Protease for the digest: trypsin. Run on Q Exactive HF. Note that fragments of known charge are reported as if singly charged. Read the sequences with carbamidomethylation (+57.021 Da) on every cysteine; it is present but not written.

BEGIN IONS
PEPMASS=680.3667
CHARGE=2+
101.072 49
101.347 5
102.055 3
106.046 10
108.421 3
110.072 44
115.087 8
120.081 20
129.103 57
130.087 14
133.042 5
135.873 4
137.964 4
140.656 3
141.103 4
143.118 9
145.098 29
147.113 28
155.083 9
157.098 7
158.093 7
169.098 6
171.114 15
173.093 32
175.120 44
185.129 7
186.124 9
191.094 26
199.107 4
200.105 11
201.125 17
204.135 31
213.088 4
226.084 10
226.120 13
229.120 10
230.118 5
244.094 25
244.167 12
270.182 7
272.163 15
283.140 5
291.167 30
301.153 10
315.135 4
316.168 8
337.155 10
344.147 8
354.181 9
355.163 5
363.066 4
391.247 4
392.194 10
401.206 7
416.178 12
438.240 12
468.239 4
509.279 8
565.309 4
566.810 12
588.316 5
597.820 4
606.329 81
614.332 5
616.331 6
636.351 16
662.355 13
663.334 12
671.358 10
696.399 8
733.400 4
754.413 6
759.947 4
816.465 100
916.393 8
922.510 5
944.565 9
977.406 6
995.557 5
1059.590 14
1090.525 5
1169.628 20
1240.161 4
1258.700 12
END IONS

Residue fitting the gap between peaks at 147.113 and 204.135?
The spacing comes out at 57.022. That corresponds to glycine (G), residue mass 57.021.

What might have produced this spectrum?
{"TAQDKPLPAFSGK": "secure"}

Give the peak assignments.
147.11 → y1 +K
204.14 → y2 +G
291.17 → y3 +S
438.24 → y4 +F
509.28 → y5 +A
606.33 → y6 +P
816.47 → y8 +PL
944.57 → y9 +K
1059.59 → y10 +D
1258.70 → y12 +AQ
173.09 → b2 +TA
301.15 → b3 +Q
416.18 → b4 +D
754.41 → b7 +KPL
922.51 → b9 +PA
129.10 → y1-H2O
130.09 → y1-NH3
186.12 → y2-H2O
588.32 → y6-H2O
1169.63 → y11-H2O
155.08 → b2-H2O
283.14 → b3-H2O
145.10 → a2
671.36 → p-H2O^2
141.10 → internal PA-CO
169.10 → internal PA
200.11 → internal AQ
244.09 → internal QD
315.14 → internal AQD
316.17 → internal PAF
101.07 → Imm-Q
120.08 → Imm-F

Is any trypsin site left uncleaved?
The peptide contains none.

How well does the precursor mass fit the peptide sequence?
The theoretical value, m/z 680.3670, yields a relative error of -0.4 ppm.

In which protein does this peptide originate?
3-oxoacyl-[acyl-carrier-protein] reductase FabG (fabG14, A0ABY3ZB96), residues 2 to 14.